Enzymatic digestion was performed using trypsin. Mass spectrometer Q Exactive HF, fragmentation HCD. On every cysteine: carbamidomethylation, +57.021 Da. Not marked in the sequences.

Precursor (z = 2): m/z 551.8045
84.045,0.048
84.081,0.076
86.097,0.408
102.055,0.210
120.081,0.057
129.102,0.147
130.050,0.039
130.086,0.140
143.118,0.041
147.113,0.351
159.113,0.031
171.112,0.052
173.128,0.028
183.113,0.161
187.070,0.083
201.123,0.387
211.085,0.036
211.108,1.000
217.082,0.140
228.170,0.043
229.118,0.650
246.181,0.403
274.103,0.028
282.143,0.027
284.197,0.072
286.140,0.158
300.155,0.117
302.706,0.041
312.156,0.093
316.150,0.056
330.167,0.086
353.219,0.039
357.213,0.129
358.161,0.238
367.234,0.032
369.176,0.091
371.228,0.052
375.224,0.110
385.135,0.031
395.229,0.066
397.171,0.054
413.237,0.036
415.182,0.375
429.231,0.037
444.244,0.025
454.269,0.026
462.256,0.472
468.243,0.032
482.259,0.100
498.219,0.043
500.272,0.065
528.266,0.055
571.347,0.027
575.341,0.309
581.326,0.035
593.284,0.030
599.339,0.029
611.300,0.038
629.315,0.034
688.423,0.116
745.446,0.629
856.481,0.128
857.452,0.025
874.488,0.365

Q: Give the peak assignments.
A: 84.045 Imm-E-H2O, 84.081 Imm-K-NH3, 86.097 Imm-L/I, 102.055 a1, 129.102 y1-H2O, 130.050 b1, 130.086 y1-NH3, 143.118 int. GL-CO, 147.113 y1, 171.112 int. GL, 187.070 int. EG, 201.123 a2, 211.108 b2-H2O, 217.082 int. SE, 228.170 y2-H2O, 229.118 b2, 246.181 y2, 282.143 int. EGL-H2O, 284.197 int. GLL, 286.140 int. VEG, 300.155 int. EGL, 316.150 int. SEV, 330.167 a3, 357.213 y3-H2O, 358.161 b3, 371.228 int. GLLS, 375.224 y3, 397.171 b4-H2O, 413.237 int. EGLL, 415.182 b4, 429.231 y8-NH3^2, 444.244 y4-H2O, 462.256 y4, 500.272 a5, 528.266 b5, 575.341 y5, 688.423 y6, 745.446 y7, 856.481 y8-H2O, 874.488 y8

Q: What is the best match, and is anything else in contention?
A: {"(ac)-SVEGLLSEVK": "99%"}

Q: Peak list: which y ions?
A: y1, y2, y3, y4, y5, y6, y7 and y8.

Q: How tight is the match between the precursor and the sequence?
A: The deviation from the calculated m/z of 551.8032 is +2.4 ppm.

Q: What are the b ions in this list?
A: b1, b2, b3, b4 and b5.